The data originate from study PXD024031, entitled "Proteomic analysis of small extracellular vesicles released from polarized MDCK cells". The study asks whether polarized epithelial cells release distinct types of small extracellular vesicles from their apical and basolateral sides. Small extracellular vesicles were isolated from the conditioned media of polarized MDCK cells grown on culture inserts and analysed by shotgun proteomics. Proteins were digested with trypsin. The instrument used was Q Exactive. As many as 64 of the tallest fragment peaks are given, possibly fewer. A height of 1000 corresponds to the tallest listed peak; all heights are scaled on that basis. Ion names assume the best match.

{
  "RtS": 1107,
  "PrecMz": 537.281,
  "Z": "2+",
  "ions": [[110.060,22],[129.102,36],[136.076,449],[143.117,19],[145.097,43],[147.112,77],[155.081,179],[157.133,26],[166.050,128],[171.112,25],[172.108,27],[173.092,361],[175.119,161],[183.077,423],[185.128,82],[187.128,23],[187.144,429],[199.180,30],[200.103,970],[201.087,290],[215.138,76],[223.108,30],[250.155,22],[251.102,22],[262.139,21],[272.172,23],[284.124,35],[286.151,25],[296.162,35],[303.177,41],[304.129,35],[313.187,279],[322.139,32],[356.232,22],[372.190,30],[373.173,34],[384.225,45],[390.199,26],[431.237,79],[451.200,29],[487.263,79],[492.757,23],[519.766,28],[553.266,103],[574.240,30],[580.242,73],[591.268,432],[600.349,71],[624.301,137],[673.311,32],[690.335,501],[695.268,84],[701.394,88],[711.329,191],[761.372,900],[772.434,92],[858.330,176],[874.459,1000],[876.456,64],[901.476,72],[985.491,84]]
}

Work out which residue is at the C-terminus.
R, that is, arginine.

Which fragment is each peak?
y1 (175.12) | y2 (303.18) | y3 (431.24) | y4 (591.27) | y5 (690.34) | y6 (761.37) | y7 (874.46) | b2 (200.10) | b3 (313.19) | b4 (384.23) | y2-NH3 (286.15) | y4-NH3 (574.24) | y5-NH3 (673.31) | y8-NH3 (985.49) | b2-NH3 (183.08) | b3-NH3 (296.16) | a2 (172.11) | a4 (356.23) | int AV-CO (143.12) | int LA-CO (157.13) | int AV (171.11) | int LA (185.13)

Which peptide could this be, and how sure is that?
AQLAVC(cam)QQR (prob. 0.99)
Apparently also in the isolation window: AEYSAYQDK, 2+, precursor 537.74. Ions: y1 (147.11) | b2 (201.09) | y2 (262.14) | y3 (390.20) | y4 (553.27) | y5 (624.30) | y6 (711.33)